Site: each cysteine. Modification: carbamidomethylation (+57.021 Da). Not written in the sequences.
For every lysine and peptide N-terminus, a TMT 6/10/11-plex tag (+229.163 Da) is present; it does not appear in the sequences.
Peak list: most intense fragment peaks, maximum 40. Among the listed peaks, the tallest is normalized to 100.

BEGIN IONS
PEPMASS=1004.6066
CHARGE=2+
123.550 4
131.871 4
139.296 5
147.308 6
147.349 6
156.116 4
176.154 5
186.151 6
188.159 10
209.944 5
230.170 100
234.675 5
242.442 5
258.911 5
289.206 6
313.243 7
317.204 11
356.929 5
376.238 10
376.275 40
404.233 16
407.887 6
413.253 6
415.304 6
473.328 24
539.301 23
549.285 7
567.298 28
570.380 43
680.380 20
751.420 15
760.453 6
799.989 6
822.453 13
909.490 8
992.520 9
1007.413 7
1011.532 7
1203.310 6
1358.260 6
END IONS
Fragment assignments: y1 +K at 376.275, y2 +P at 473.328, y3 +P at 570.380, b1 +S at 317.204, b2 +S at 404.233, b3 +Y at 567.298, b4 +I at 680.380, b5 +A at 751.420, b6 +A at 822.453, b7 +S at 909.490, b3-18 at 549.285, b8-18 at 992.520, a1 at 289.206, a2 at 376.238, a3 at 539.301, whole tag at 230.170
Sequence: SSYIAASTAKPPK (secure)
PTMs: only the fixed ones
Formula: C83[13C]12H157N18[15N]3O25
Error: +0.7 ppm
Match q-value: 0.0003
Taxon: Homo sapiens
Observed mass: 2007.199 Da

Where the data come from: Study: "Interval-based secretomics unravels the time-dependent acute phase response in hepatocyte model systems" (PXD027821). The sample is from Homo sapiens. The study measures time-resolved protein secretion of the hepatocyte cell lines HepG2 and HepaRG after acute-phase stimulation with IL1b or IL6, using short serum-free collection windows over several days. It also tests ADAM and matrix metalloprotease inhibitors, such as TAPI-0, for their effect on cell surface shedding. Samples were multiplexed with TMT labels. Conditions of this sample: material: secretome (cell culture supernatant). The enzyme used for digestion was trypsin. Instrument for these spectra: Q Exactive.